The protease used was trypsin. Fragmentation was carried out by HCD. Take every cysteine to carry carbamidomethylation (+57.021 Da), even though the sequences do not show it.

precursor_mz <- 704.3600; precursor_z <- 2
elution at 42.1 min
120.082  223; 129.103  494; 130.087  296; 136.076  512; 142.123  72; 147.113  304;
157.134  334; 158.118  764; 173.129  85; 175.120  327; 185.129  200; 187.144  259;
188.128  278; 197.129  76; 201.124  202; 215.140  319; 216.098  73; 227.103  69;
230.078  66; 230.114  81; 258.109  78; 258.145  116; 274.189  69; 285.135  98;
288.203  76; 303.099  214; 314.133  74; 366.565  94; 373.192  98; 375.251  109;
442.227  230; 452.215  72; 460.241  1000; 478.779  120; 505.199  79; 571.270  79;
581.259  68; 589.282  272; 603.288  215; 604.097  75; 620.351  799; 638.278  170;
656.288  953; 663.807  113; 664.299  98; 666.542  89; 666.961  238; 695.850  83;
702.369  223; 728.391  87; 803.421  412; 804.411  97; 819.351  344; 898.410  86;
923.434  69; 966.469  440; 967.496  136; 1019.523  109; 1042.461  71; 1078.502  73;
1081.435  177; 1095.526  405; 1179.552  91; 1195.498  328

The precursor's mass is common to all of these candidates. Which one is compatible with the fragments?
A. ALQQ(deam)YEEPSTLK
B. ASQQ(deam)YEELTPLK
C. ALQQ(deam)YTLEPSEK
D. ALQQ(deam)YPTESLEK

The answer is C, ALQQ(deam)YTLEPSEK. Compare the matched b and y ions: 6 for A, 1 for B, 9 for C and 6 for D.

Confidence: confident
Peak annotations:
| m/z | ion |
|---|---|
| 147.113 | y1 |
| 460.241 | y4 |
| 589.282 | y5 |
| 702.369 | y6 |
| 803.421 | y7 |
| 966.469 | y8 |
| 1095.526 | y9 |
| 185.129 | b2 |
| 442.227 | b4 |
| 129.103 | y1-H2O |
| 130.087 | y1-NH3 |
| 258.145 | y2-H2O |
| 571.270 | y5-H2O |
| 1078.502 | y9-NH3 |
| 603.288 | y10-H2O 2+ |
| 157.134 | a2 |
| 695.850 | prec-NH3 2+ |
| 314.133 | internal EPS |
| 136.076 | Y immonium |